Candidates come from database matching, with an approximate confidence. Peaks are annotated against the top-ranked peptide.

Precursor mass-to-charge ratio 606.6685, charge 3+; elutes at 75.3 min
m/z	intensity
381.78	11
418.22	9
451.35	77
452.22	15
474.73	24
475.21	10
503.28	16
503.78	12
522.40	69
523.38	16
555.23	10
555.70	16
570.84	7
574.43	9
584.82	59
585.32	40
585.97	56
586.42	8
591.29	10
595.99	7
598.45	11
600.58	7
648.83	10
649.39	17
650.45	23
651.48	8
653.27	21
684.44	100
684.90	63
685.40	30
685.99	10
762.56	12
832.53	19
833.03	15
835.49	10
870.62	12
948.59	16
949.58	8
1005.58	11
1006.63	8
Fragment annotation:
m/z 451.35: y1
m/z 452.22: y1 isotope
m/z 474.73: b5 2+
m/z 503.28: b6 2+
m/z 522.40: y2
m/z 523.38: y2 isotope
m/z 584.82: b7 2+
m/z 648.83: b8 2+
m/z 649.39: b3
m/z 650.45: y3
m/z 651.48: y3 isotope
m/z 684.44: b9 2+
m/z 835.49: b4
m/z 870.62: y5
m/z 948.59: b5
m/z 949.58: b5 isotope
m/z 1005.58: b6
m/z 1006.63: b6 isotope
Top hit: (+304.21)-SC(+57.02)PWLGYQAK(+304.21)
Confidence: 99%
Competing matches: none
Chemical formula: C71[13C]14H130N16[15N]4O21S
Precursor error: +2.5 ppm
Intensity explained: 56%
Cleavages seen: 7 of 9
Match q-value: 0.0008
Organism: Macaca mulatta
Measured neutral mass: 1816.984 Da

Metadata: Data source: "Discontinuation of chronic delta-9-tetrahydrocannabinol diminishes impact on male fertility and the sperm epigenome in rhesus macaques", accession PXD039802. Origin (species): Macaca mulatta. Adult male rhesus macaques consumed daily THC edibles with stepwise dose increases, then stopped THC; each animal served as its own control. Seminal fluid was sampled before THC, at moderate and heavy THC doses, and after discontinuation, and compared by TMT quantitative proteomics. The sample: run type: fraction series; material: seminal fluid; mixed conditions: pre-THC, moderate THC, heavy THC and post-discontinuation samples plus pooled reference. The proteins were cleaved with trypsin. MS instrument: Orbitrap Fusion. Fragment masses are of low resolution, good to about 0.5 m/z.